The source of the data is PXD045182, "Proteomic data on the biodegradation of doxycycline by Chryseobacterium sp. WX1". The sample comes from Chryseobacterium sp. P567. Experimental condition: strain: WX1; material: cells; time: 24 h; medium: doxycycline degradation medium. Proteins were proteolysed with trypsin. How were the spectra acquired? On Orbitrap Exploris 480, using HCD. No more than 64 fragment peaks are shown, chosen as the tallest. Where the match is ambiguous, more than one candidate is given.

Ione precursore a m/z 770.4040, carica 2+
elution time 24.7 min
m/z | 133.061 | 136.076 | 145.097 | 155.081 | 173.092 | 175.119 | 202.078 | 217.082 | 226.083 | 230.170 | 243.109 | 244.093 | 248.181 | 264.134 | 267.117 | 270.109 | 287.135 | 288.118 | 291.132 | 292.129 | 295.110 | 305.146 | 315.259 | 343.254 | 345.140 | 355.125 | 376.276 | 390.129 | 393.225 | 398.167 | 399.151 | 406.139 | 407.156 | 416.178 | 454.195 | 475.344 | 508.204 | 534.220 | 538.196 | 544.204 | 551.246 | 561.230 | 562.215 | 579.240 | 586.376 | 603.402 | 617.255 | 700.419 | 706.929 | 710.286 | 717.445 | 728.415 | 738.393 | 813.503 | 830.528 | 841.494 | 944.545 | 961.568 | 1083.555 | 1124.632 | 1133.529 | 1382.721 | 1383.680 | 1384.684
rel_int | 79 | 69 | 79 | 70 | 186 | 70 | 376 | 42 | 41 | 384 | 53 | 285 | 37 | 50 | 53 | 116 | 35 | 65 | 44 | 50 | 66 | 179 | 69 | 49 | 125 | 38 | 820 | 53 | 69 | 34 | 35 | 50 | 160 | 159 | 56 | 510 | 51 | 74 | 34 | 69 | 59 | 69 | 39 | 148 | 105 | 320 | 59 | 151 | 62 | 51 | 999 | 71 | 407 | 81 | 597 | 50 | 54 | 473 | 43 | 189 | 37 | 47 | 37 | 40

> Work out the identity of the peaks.
376.276: y(1) +K[+229.1629], 475.344: y(2) +V, 603.402: y(3) +Q, 717.445: y(4) +N, 830.528: y(5) +I, 961.568: y(6) +M, 1124.632: y(7) +Y, 173.092: b(2) +AT, 288.118: b(3) +D, 416.178: b(4) +Q, 579.240: b(5) +Y, 710.286: b(6) +M, 586.376: y(3)-NH3, 700.419: y(4)-NH3, 813.503: y(5)-NH3, 944.545: y(6)-NH3, 155.081: b(2)-H2O, 270.109: b(3)-H2O, 398.167: b(4)-H2O, 399.151: b(4)-NH3, 561.230: b(5)-H2O, 562.215: b(5)-NH3, 145.097: a(2), 551.246: a(5), 217.082: int(TD), 243.109: int(NQ), 244.093: int(DQ), 264.134: int(QY-CO), 267.117: int(YM-CO), 292.129: int(QY), 295.110: int(YM), 345.140: int(TDQ), 407.156: int(DQY), 508.204: int(TDQY), 538.196: int(DQYM), 136.076: imm Y, 230.170: cleaved tag

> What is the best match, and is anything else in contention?
ATDQYMINQVK[+229.1629] (prob. 99%)

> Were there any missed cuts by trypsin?
No.

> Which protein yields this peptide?
M13 family peptidase (EU348_16575, A0A411DQS2, Chryseobacterium indologenes), residues 644 to 654 (shared; other genes: 2).